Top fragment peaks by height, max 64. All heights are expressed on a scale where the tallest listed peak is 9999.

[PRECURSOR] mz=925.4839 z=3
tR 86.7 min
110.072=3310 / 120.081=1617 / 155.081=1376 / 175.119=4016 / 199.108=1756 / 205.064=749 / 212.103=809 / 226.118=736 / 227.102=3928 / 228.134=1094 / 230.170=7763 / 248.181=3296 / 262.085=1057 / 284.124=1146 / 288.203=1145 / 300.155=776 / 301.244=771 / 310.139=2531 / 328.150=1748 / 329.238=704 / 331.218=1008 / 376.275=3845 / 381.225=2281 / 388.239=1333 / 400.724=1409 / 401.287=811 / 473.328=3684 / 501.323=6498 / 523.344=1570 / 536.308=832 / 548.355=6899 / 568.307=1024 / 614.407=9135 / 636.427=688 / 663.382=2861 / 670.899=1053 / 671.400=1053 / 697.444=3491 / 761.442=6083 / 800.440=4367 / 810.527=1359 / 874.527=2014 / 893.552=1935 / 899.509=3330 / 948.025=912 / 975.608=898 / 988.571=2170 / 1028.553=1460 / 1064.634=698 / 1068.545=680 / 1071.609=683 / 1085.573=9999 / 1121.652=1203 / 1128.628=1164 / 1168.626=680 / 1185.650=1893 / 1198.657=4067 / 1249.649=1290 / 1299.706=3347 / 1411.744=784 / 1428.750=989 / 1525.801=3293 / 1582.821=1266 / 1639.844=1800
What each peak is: 175.119 y1 +R, 288.203 y2 +L, 401.287 y3 +L, 548.355 y4 +F, 663.382 y5 +D, 800.440 y6 +H, 400.724 y6 2+, 899.509 y7 +V, 1028.553 y8 +E, 1085.573 y9 +G, 1198.657 y10 +L, 1299.706 y11 +T, 1428.750 y12 +E, 1525.801 y13 +P, 1582.821 y14 +G, 1639.844 y15 +G, 331.218 b1 +[TMT6plex]-T, 388.239 b2 +G, 501.323 b3 +I, 614.407 b4 +L, 761.442 b5 +M[Oxidation], 874.527 b6 +L, 988.571 b7 +N, 1249.649 b10 +M[Oxidation]GG, 1068.545 y9-NH3, 697.444 b5-CH4SO, 810.527 b6-CH4SO, 1071.609 b8-CH4SO, 1128.628 b9-CH4SO, 1185.650 b10-CH4SO, 1411.744 b12-CH4SO, 473.328 a3, 155.081 internal GP, 199.108 internal PE-CO, 205.064 internal M[Oxidation]G, 212.103 internal GGP, 227.102 internal PE, 228.134 internal LN, 262.085 internal NM[Oxidation], 284.124 internal GPE, 300.155 internal LGE, 310.139 internal PET-H2O, 328.150 internal PET, 110.072 imm. H, 120.081 imm. F, 230.170 tag ion
Putative peptide: [TMT6plex]-TGILM[Oxidation]LNM[Oxidation]GGPETLGEVHDFLLR
ID confidence: very high, 99%
Formula: C119[13C]4H201N30[15N]O37S2
Error: -1.7 ppm
Matched intensity: 84%
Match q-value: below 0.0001
From protein: Ferrochelatase (FECH, A0A3Q2HXM8)
Measured neutral mass: 2773.430 Da
Residues the ladder does not order: none

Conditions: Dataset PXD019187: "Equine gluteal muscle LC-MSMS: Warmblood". Sample from Equus caballus. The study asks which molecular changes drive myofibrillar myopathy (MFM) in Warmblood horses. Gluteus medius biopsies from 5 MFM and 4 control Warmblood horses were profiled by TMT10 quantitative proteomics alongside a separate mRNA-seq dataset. Conditions of this sample: strain: Warmblood; material: gluteus medius muscle; mixed groups: myofibrillar myopathy and control horses in one TMT10 set; extract: RIPA buffer protein extract, tryptic peptides. Cleavage enzyme: trypsin. Instrument | Q Exactive HF.